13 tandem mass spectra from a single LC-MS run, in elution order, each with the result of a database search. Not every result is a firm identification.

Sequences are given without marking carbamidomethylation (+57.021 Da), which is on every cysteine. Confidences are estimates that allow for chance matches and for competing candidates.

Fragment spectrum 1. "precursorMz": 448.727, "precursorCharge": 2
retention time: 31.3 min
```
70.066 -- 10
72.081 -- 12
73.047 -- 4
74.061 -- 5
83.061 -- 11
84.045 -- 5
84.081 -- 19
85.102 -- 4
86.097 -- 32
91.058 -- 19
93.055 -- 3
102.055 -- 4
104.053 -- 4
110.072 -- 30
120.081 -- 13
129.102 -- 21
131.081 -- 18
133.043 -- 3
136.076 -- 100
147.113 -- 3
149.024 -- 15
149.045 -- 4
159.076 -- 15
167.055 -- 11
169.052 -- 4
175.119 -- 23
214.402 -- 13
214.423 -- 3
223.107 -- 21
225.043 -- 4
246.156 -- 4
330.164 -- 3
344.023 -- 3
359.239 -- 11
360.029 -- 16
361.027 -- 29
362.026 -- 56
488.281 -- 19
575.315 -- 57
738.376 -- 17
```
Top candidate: ASYSELAR (prob. 95%)
Assigned peaks: 84.045 Imm-E-H2O, 86.097 Imm-L/I, 102.055 Imm-E, 131.081 a2, 136.076 Imm-Y, 159.076 b2, 175.119 y1, 246.156 y2, 330.164 internal-SEL, 359.239 y3, 488.281 y4, 575.315 y5, 738.376 y6

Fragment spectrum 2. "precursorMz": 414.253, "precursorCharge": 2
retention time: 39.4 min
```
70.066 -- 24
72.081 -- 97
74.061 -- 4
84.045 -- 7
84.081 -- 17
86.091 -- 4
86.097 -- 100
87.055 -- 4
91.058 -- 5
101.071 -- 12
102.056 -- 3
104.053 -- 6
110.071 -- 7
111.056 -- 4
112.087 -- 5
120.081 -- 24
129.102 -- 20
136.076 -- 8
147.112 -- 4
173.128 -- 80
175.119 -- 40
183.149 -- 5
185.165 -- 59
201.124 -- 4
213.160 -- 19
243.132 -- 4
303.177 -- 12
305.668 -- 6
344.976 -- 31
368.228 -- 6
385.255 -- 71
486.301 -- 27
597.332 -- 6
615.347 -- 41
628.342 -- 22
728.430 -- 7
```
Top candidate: VLETPIR (prob. 90%)
Assigned peaks: 70.066 Imm-P, 72.081 Imm-V, 74.061 Imm-T, 84.045 Imm-E-H2O, 86.097 Imm-L/I, 102.056 Imm-E, 112.087 Imm-R-NH3, 175.119 y1, 185.165 a2, 213.160 b2, 243.132 internal-LE, 368.228 y3-NH3, 385.255 y3, 486.301 y4, 597.332 y5-H2O, 615.347 y5, 728.430 y6

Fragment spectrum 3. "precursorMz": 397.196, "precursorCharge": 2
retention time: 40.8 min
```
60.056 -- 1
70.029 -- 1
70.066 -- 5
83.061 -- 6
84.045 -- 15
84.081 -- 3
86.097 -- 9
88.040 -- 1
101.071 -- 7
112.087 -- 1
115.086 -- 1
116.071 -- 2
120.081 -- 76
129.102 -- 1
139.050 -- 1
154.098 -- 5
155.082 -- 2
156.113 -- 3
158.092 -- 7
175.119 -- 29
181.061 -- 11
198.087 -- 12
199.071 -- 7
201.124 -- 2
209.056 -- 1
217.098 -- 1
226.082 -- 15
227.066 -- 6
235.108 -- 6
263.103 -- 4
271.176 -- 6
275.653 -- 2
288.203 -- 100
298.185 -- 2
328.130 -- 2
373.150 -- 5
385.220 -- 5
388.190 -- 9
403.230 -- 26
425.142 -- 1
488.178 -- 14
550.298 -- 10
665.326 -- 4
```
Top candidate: unassigned

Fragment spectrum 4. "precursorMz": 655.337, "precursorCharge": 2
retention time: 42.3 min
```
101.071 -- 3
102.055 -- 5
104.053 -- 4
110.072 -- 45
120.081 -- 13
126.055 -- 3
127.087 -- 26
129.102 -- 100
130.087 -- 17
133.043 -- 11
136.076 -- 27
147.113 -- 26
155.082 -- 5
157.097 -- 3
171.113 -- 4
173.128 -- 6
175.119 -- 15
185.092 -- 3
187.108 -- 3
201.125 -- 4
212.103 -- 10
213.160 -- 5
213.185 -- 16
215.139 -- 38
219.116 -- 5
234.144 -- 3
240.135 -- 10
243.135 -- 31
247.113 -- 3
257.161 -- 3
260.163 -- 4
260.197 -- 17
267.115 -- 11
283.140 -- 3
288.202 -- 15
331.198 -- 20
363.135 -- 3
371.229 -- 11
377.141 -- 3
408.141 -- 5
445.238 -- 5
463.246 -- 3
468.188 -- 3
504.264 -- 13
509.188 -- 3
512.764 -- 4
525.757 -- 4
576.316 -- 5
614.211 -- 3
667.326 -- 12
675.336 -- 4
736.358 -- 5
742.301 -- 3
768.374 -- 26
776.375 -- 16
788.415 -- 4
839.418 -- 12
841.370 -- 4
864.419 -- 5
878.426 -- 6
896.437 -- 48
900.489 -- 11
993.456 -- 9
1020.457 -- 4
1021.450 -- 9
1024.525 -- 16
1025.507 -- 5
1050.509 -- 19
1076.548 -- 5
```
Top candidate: unidentified

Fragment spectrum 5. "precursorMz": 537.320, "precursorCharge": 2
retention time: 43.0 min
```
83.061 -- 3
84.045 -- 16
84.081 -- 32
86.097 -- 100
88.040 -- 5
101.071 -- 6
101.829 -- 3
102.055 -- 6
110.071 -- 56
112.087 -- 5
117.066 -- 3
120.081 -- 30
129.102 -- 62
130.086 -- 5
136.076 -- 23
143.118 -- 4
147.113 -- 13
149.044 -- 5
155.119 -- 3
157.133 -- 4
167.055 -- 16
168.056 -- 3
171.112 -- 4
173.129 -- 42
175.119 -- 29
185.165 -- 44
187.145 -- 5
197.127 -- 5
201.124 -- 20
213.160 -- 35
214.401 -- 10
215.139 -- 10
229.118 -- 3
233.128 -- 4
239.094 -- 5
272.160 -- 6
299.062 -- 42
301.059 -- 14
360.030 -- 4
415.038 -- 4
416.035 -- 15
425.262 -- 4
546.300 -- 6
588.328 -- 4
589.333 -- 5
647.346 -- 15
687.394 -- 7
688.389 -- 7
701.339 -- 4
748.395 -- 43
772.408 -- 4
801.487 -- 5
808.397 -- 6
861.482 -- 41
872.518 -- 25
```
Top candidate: VLITTNVSAR (prob. 85%) or another sequence or form (prob. 15%)
Assigned peaks: 86.097 Imm-L/I, 112.087 Imm-R-NH3, 175.119 y1, 185.165 a2, 213.160 b2, 546.300 y5, 647.346 y6, 748.395 y7, 861.482 y8
Likely interfering peptide: TVAIVYHIR (2+), giving 201.124 b2, 272.160 b3, 425.262 y3, 588.328 y4, 687.394 y5

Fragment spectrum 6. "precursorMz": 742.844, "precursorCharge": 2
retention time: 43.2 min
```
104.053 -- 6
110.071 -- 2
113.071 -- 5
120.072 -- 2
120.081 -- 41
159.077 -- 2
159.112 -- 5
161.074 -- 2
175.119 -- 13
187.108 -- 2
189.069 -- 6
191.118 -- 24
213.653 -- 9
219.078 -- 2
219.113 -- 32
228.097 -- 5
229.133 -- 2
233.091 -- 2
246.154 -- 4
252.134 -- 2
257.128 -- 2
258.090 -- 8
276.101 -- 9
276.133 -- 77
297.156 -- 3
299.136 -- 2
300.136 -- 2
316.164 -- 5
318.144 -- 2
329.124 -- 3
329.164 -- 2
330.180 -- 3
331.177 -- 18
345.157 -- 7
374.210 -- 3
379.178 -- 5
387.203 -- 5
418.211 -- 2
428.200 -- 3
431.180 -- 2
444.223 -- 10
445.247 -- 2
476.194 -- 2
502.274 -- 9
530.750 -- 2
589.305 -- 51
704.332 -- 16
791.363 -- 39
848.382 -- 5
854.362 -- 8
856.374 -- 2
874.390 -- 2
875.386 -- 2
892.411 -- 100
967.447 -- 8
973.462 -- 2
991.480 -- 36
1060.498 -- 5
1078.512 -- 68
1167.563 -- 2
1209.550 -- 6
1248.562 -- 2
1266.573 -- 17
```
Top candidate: none found

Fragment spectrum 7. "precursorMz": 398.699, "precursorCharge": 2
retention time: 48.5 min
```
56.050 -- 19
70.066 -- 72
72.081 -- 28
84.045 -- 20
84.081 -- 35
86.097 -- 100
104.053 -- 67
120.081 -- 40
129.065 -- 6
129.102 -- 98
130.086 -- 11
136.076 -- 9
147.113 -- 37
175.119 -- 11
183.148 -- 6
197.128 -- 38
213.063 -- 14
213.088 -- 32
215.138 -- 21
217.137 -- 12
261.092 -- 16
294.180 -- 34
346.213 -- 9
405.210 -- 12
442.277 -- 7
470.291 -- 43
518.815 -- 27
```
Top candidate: unidentified

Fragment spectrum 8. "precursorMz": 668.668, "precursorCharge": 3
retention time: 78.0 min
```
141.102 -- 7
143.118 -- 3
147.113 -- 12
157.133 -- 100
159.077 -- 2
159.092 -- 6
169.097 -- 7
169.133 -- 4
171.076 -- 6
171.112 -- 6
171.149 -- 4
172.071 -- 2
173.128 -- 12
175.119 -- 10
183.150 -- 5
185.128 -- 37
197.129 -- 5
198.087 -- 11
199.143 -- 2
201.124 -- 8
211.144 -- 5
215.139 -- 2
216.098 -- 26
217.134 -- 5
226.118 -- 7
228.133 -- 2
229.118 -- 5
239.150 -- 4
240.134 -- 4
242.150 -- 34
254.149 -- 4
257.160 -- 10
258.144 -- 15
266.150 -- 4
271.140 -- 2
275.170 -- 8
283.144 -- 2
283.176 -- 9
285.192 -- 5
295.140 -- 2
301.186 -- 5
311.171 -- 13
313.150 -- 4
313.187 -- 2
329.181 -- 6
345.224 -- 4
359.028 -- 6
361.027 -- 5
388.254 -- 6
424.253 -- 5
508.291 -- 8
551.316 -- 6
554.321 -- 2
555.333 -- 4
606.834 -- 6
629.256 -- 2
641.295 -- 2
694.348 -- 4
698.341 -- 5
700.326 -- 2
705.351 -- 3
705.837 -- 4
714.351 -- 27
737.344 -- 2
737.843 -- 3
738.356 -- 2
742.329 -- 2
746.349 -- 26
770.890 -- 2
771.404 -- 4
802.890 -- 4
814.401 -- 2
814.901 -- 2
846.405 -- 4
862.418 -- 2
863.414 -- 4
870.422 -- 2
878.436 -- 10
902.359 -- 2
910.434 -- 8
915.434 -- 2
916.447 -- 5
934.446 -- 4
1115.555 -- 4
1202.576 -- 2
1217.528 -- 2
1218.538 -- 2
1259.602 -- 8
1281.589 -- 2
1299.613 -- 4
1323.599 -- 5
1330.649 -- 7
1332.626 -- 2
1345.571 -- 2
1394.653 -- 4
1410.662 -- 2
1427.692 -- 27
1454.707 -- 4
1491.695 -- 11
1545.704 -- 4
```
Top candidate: no confident match

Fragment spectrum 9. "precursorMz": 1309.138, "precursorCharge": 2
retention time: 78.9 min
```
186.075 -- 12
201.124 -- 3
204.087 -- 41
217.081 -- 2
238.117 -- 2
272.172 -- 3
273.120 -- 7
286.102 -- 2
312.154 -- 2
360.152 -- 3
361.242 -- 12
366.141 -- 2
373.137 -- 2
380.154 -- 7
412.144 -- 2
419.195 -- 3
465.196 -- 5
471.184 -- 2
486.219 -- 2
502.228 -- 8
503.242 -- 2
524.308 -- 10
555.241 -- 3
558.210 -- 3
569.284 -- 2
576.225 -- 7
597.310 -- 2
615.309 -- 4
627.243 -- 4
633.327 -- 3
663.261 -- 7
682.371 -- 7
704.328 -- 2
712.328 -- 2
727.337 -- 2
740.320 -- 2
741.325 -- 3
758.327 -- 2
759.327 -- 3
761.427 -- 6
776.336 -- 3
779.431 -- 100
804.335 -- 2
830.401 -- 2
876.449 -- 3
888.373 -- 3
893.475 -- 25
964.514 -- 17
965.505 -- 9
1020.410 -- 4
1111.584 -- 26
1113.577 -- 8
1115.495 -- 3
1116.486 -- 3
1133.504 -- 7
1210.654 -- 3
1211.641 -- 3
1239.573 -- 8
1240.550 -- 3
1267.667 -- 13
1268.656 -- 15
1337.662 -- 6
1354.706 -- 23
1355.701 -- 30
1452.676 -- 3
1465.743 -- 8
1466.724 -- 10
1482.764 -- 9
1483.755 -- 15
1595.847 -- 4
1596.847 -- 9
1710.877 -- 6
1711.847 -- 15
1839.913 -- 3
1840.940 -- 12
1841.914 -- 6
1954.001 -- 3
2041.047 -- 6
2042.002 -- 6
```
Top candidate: not identified
A peptide near this m/z would explain some peaks: TDSSGQSLEDLQSGVFANPGTYTLK (2+), giving 217.081 b2, 361.242 y3, 524.308 y4, 576.225 b6, 663.261 b7, 779.431 y7, 893.475 y8, 964.514 y9, 1020.410 b10, 1111.584 y10, 1210.654 y11, 1267.667 y12, 1354.706 y13, 1482.764 y14, 1595.847 y15, 1710.877 y16, 1839.913 y17

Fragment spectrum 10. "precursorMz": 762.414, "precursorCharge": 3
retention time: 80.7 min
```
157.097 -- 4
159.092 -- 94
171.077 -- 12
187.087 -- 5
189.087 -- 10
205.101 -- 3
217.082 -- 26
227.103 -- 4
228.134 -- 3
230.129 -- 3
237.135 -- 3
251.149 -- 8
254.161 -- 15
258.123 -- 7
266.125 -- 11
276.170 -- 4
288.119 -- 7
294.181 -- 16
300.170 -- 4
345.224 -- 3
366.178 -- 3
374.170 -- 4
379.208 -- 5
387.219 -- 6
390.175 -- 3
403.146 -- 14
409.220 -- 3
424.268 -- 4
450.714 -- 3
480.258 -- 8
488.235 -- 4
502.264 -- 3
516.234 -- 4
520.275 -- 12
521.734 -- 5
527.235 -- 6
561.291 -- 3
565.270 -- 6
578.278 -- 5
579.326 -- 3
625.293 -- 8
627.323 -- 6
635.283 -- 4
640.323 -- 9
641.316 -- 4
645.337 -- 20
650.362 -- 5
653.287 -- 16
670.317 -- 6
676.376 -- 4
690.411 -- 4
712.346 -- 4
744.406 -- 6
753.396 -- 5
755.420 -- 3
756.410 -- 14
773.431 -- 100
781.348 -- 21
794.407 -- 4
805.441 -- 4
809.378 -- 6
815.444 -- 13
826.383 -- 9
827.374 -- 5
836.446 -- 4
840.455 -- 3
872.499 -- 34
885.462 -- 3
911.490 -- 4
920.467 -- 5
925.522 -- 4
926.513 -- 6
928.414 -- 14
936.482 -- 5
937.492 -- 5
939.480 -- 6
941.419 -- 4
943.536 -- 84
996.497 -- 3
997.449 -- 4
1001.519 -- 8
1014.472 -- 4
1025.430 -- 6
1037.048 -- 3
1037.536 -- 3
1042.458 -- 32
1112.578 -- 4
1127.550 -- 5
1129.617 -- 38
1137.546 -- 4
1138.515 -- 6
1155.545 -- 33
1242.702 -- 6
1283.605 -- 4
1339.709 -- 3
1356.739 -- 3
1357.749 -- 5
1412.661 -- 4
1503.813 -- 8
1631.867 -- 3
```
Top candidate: no peptide assigned

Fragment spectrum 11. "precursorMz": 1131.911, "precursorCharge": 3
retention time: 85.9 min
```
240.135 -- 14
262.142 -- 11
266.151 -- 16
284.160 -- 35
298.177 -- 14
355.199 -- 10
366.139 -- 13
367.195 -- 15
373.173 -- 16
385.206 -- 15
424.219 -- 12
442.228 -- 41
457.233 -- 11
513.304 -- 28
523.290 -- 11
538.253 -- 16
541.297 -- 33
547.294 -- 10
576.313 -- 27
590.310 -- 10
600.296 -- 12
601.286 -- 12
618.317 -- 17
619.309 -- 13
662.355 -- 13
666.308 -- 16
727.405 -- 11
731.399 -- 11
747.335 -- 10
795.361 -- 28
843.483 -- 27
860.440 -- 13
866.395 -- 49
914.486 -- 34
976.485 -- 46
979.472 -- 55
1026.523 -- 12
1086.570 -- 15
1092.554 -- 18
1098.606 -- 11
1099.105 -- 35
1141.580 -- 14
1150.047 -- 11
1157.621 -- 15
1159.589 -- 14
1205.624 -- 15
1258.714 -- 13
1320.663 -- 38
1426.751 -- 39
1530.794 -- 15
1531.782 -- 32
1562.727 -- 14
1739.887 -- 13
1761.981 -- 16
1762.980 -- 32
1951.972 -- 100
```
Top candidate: not identified

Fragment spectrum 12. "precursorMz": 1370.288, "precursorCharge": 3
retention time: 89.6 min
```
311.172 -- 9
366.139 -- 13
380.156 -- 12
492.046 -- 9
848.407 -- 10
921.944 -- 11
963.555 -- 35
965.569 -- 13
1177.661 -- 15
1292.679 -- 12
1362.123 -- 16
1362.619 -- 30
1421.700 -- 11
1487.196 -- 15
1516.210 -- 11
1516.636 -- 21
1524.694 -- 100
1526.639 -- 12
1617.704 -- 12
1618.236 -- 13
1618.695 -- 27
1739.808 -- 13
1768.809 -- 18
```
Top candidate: unidentified

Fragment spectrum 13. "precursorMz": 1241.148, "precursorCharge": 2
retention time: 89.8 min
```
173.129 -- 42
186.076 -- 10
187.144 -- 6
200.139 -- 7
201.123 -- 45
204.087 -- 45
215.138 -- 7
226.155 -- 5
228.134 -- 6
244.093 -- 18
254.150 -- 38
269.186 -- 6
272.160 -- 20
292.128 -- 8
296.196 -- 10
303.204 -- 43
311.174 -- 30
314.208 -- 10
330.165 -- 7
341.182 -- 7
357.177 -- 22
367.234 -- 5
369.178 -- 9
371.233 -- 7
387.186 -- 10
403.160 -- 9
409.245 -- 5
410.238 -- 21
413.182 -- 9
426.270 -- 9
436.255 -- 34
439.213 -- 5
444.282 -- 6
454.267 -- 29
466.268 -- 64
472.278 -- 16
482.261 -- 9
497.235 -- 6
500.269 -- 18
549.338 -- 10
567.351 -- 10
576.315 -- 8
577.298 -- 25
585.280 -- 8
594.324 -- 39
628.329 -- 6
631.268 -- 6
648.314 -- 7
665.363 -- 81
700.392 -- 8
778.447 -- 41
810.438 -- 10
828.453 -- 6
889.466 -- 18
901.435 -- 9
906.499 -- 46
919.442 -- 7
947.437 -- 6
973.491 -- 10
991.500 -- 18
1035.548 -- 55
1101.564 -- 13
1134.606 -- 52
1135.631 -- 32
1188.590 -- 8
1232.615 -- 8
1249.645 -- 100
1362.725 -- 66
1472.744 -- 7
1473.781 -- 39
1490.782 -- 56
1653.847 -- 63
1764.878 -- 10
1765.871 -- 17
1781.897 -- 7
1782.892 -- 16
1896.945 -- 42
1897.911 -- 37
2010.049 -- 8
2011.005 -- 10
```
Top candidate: none found

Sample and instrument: This sample is of Dreissena polymorpha origin. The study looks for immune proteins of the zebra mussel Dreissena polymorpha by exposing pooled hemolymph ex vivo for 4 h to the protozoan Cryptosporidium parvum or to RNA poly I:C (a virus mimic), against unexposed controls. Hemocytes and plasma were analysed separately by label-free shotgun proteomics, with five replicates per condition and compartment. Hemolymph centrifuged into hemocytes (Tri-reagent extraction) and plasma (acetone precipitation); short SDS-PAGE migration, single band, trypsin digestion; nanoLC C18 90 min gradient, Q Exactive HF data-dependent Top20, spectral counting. Enzymatic digestion was performed using trypsin. The instrument in this experiment was Q Exactive HF.